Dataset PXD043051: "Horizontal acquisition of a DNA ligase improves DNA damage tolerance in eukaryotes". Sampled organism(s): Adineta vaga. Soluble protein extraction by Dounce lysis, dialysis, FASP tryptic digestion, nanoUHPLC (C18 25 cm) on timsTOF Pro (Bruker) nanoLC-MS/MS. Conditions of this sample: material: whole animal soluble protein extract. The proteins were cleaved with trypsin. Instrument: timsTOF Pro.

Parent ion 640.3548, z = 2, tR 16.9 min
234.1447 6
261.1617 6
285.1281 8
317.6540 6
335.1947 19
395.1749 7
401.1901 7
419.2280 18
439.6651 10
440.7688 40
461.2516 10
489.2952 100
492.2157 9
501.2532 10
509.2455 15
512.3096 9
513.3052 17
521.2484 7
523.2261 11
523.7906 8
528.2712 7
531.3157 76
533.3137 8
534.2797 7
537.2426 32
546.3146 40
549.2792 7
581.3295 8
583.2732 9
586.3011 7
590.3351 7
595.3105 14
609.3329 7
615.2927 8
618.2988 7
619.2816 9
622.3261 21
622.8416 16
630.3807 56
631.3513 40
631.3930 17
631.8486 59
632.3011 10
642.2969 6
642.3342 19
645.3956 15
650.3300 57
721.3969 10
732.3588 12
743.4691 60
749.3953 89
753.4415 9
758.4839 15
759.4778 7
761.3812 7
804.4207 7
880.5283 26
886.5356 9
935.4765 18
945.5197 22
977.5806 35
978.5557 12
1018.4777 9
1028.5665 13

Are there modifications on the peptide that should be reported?
No, none.

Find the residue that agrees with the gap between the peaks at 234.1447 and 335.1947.
The gap is 101.0500, which matches threonine (T), residue mass 101.0477.

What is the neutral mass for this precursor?
From (m/z − 1.00728) × 2 we get 1278.695 Da.

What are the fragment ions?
{"y2": 234.1447, "y3": 335.1947, "y8++": 440.7688, "y9++": 489.2952, "a5": 509.2455, "y5-H2O": 513.3052, "b10++": 523.7906, "y5": 531.3157, "b5": 537.2426, "y10++": 546.3146, "y6": 630.3807, "precursor-H2O++": 631.3513, "precursor-NH3++": 631.8486, "b6": 650.3300, "a7": 721.3969, "y7": 743.4691, "b7": 749.3953, "y8": 880.5283, "b9": 945.5197, "y9": 977.5806, "b10-H2O": 1028.5665}

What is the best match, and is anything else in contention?
TSNPHLVPVTSK, probability 99%

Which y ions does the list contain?
y2, y3, y5, y6, y7, y8, y9 and y10.

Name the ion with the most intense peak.
Peak m/z 489.2952 -> y9++: the last 9 residues (PHLVPVTSK), charge 2+.

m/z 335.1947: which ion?
Peak at m/z 335.1947, assigned y3: the last 3 residues (TSK), charge 1+.